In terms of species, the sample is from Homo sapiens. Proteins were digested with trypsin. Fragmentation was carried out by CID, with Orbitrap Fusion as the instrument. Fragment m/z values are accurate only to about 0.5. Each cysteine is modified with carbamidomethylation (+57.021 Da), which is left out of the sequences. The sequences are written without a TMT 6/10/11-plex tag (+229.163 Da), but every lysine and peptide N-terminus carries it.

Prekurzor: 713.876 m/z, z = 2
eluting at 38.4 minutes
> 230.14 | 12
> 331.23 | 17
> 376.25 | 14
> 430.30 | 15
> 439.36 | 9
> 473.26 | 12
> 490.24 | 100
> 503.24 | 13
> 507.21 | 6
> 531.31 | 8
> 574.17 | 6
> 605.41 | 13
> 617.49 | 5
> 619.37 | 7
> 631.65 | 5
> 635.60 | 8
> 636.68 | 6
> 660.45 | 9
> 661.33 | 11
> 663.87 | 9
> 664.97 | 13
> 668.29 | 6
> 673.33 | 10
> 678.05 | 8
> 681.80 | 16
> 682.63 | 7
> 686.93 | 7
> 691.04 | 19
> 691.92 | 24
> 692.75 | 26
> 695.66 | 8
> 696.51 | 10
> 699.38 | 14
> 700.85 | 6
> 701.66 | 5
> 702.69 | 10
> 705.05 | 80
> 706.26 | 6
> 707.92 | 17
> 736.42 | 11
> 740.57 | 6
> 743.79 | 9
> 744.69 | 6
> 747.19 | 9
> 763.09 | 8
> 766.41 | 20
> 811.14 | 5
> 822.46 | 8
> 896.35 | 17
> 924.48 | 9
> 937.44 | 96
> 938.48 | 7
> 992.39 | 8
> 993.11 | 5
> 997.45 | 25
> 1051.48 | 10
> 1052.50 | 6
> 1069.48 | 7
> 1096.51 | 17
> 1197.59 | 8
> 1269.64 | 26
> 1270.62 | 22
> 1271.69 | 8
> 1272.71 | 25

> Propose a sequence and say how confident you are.
TVTCMDNK [0.99]

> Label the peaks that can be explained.
b1: 331.23
y1: 376.25
b2: 430.30
y2-NH3: 473.26
y2: 490.24
a3: 503.24
b3: 531.31
y3: 605.41
b4-H2O: 673.33
precursor-H2O++: 705.05
y4: 736.42
b5: 822.46
y5: 896.35
b6: 937.44
b6 isotope: 938.48
y6: 997.45
b7: 1051.48
b7 isotope: 1052.50
y7: 1096.51

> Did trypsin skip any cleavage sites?
None.

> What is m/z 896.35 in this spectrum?
That's y5 at m/z 896.35, in other words the last 5 residues (CMDNK), charge 1+.

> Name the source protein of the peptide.
Sushi repeat-containing protein SRPX (SRPX, P78539), residues 158 to 165.